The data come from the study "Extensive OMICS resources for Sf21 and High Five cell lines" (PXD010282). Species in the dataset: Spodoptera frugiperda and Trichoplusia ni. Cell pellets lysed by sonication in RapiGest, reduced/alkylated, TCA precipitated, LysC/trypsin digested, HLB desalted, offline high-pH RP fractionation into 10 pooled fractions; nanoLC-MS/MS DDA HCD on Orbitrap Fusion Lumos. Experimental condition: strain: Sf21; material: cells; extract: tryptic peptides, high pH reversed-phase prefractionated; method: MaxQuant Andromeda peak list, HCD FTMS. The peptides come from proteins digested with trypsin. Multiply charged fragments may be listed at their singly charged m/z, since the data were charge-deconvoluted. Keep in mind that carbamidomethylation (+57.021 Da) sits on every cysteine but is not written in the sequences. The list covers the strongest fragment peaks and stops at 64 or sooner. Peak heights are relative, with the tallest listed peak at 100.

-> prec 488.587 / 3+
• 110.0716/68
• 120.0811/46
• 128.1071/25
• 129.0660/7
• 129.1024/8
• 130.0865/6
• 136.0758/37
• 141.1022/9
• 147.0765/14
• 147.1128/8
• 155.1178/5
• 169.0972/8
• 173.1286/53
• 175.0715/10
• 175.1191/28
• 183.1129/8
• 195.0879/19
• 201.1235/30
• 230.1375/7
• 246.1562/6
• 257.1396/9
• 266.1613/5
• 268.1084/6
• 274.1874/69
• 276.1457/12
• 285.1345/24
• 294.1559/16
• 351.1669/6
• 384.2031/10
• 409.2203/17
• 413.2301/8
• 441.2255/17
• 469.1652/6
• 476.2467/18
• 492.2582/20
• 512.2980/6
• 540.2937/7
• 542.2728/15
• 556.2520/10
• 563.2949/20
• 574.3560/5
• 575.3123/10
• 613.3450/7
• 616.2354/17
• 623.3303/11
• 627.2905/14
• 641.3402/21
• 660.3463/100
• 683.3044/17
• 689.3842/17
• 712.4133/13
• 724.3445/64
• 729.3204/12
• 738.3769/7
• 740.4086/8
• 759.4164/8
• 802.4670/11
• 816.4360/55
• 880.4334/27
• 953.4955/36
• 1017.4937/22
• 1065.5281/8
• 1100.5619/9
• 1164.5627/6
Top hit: VTVFHGVPAM[Oxidation]YAR [secure]
Mods: oxidation on M10
Calculated mass: 1462.7391 Da
Share of listed intensity explained: 65%
Bonds covered: 11 of 12
Stretches of unproven order: V1-T2
Assigned peaks:
• 110.0716/68 <imm. H>
• 120.0811/46 <imm. F>
• 128.1071/25 <?>
• 129.0660/7 <?>
• 129.1024/8 <?>
• 130.0865/6 <?>
• 136.0758/37 <imm. Y>
• 141.1022/9 <?>
• 147.0765/14 <?>
• 147.1128/8 <?>
• 155.1178/5 <?>
• 169.0972/8 <?>
• 173.1286/53 <a2>
• 175.0715/10 <?>
• 175.1191/28 <y1>
• 183.1129/8 <b2-H2O>
• 195.0879/19 <?>
• 201.1235/30 <b2>
• 230.1375/7 <?>
• 246.1562/6 <y2>
• 257.1396/9 <?>
• 266.1613/5 <?>
• 268.1084/6 <?>
• 274.1874/69 <?>
• 276.1457/12 <?>
• 285.1345/24 <?>
• 294.1559/16 <int(HGV)>
• 351.1669/6 <?>
• 384.2031/10 <int(VFH)>
• 409.2203/17 <y3>
• 413.2301/8 <?>
• 441.2255/17 <int(VFHG)>
• 469.1652/6 <?>
• 476.2467/18 <?>
• 492.2582/20 <y4-CH4SO>
• 512.2980/6 <?>
• 540.2937/7 <?>
• 542.2728/15 <?>
• 556.2520/10 <y4>
• 563.2949/20 <y5-CH4SO>
• 574.3560/5 <?>
• 575.3123/10 <?>
• 613.3450/7 <a6>
• 616.2354/17 <?>
• 623.3303/11 <b6-H2O>
• 627.2905/14 <y5>
• 641.3402/21 <b6>
• 660.3463/100 <y6-CH4SO>
• 683.3044/17 <?>
• 689.3842/17 <?>
• 712.4133/13 <a7>
• 724.3445/64 <y6>
• 729.3204/12 <?>
• 738.3769/7 <?>
• 740.4086/8 <b7>
• 759.4164/8 <y7-CH4SO>
• 802.4670/11 <?>
• 816.4360/55 <y8-CH4SO>
• 880.4334/27 <y8>
• 953.4955/36 <y9-CH4SO>
• 1017.4937/22 <y9>
• 1065.5281/8 <?>
• 1100.5619/9 <y10-CH4SO>
• 1164.5627/6 <y10>